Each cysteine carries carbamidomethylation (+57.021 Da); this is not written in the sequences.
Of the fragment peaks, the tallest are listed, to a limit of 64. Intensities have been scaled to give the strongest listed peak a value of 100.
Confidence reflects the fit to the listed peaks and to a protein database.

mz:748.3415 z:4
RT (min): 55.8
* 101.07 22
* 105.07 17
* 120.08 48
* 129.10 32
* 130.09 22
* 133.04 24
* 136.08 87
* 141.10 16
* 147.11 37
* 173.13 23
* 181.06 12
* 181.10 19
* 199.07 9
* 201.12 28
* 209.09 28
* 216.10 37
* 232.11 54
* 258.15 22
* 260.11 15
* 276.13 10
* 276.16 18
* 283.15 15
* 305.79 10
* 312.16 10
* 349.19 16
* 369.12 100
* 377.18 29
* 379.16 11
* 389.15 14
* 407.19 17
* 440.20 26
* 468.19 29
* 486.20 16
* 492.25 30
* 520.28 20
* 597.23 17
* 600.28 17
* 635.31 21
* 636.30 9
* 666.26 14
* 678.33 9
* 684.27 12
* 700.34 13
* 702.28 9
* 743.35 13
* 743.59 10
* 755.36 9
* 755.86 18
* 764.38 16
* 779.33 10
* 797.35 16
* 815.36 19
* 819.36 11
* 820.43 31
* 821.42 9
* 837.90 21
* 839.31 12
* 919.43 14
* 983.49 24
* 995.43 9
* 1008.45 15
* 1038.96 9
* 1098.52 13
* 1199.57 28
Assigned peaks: none
Possible peptides: no confident match

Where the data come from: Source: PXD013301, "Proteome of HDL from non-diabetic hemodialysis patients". Source species: Homo sapiens. The study characterises the protein composition of HDL particles isolated from plasma of non-diabetic hemodialysis patients and compares it with HDL from healthy potential kidney donors. Label-free quantification identifies HDL proteins that are more or less abundant in hemodialysis patients. Sample conditions: material: HDL from plasma; clinical group: healthy control (potential kidney donor). Protease: trypsin. Data were collected on Q Exactive.